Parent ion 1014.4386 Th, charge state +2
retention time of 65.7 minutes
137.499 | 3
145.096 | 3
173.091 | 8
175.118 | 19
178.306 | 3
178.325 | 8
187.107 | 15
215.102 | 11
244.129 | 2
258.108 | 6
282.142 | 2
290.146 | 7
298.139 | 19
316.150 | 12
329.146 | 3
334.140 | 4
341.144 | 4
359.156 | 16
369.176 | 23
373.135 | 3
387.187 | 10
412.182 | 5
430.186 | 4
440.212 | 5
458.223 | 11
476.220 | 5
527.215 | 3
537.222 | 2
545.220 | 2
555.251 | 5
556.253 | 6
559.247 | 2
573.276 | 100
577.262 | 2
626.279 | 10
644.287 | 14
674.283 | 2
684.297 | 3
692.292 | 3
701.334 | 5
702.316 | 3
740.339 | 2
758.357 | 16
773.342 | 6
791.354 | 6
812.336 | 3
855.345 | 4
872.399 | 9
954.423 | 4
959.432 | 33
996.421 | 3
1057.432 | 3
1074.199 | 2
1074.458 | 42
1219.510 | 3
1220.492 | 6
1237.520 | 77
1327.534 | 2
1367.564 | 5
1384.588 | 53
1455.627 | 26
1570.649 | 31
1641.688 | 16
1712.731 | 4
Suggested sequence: DVTAADAFYDSNGQPWDR
Chance of being right: 0.99
Formula: C88H122N24O32
Theoretical neutral mass: 2026.8657 Da
Error: -1.5 ppm
Bond coverage: 15 of 17
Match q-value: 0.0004
Protein's organism: Rhodotorula toruloides
Precursor neutral mass: 2026.863 Da
Residues the ladder does not order: D1-V2, D6-A7
Ions assigned:
| m/z | ion |
|---|---|
| 145.10 | int(TA-CO) |
| 173.09 | int(TA) |
| 175.12 | y1 |
| 187.11 | a2 |
| 215.10 | b2 |
| 244.13 | int(TAA) |
| 258.11 | int(AAD) |
| 290.15 | y2 |
| 298.14 | b3-H2O |
| 316.15 | b3 |
| 329.15 | int(AADA) |
| 334.14 | int(DAF) |
| 359.16 | int(TAAD) |
| 369.18 | b4-H2O |
| 387.19 | b4 |
| 440.21 | b5-H2O |
| 458.22 | b5 |
| 476.22 | y3 |
| 556.25 | y4-NH3 |
| 573.28 | y4 |
| 626.28 | b7-H2O |
| 644.29 | b7 |
| 701.33 | y5 |
| 740.34 | y6-H2O |
| 758.36 | y6 |
| 773.34 | b8-H2O |
| 791.35 | b8 |
| 812.34 | y14-H2O 2+ |
| 872.40 | y7 |
| 954.42 | b9 |
| 959.43 | y8 |
| 1057.43 | y9-NH3 |
| 1074.46 | y9 |
| 1219.51 | y10-H2O |
| 1220.49 | y10-NH3 |
| 1237.52 | y10 |
| 1327.53 | b13 |
| 1367.56 | y11-NH3 |
| 1384.59 | y11 |
| 1570.65 | y13 |
| 1641.69 | y14 |
| 1712.73 | y15 |

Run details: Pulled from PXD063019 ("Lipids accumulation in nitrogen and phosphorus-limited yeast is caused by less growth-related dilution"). Species in the dataset: Yarrowia lipolytica and Rhodotorula toruloides. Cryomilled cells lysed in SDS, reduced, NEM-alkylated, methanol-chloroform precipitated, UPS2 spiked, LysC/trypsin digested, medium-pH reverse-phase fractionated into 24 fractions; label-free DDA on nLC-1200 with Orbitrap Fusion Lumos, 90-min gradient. Experimental condition: strain: IFO0880; material: cells; method: label-free data-dependent acquisition, Orbitrap Fusion Lumos. Proteolytic enzyme: trypsin. For these spectra the fragmentation method was HCD.